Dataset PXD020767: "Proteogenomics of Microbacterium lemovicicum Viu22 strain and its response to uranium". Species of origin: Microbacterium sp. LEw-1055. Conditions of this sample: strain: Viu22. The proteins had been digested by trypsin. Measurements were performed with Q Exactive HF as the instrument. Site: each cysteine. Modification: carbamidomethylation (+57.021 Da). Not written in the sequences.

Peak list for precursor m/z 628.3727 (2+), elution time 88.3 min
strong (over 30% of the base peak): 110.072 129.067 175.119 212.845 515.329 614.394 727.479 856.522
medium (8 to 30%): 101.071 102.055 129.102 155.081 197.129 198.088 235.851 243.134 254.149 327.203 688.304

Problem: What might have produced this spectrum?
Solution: AGASLELVGIAVR (confident)

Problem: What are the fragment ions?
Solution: {"101.071": "a2", "102.055": "Imm-E", "129.067": "b2", "175.119": "y1", "243.134": "internal LE", "515.329": "y5", "614.394": "y6", "727.479": "y7", "856.522": "y8"}

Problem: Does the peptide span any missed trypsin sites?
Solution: No missed cleavages.

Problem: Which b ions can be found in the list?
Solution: b2.

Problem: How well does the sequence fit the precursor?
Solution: Using the theoretical m/z of 628.3721, one obtains an error of +1.0 ppm.

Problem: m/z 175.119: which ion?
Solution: That's y1 at m/z 175.119, in other words the last residue (R), charge 1+.